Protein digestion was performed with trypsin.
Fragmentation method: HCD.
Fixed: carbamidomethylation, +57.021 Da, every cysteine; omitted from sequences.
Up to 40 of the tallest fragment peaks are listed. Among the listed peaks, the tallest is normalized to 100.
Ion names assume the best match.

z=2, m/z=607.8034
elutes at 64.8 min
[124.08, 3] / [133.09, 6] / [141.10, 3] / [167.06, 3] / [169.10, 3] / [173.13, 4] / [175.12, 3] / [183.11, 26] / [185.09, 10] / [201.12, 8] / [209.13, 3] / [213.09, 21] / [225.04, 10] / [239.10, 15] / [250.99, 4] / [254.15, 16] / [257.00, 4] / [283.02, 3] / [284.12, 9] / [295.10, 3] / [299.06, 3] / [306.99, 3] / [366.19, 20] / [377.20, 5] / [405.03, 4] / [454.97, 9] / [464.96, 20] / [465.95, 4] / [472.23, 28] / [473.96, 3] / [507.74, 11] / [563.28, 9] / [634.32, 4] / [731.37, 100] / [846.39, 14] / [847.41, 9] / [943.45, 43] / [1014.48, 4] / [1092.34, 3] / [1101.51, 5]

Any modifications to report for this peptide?
No, none.

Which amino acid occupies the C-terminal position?
R, arginine.

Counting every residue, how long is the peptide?
It has 11 residues.

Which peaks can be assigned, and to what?
175.12	y1 +R
377.20	y3 +MA
563.28	y4 +W
634.32	y5 +A
731.37	y6 +P
366.19	y6++
846.39	y7 +D
943.45	y8 +P
472.23	y8++
1014.48	y9 +A
507.74	y9++
1101.51	y10 +S
201.12	b2 +LS
183.11	b2-H2O
254.15	b3-H2O
173.13	a2
141.10	int. AP-CO
169.10	int. AP
185.09	int. PD-CO
213.09	int. PD
284.12	int. APD

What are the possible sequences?
LSAPDPAWMAR
Reliability: 99%

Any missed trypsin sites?
No.

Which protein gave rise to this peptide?
Protocadherin-12 (PCDH12, Q9NPG4), residues 1050 to 1060.

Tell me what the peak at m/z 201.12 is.
m/z 201.12 is identified as b2, representing the first 2 residues (LS), charge 1+.

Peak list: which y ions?
y1, y3, y4, y5, y6, y7, y8, y9 and y10.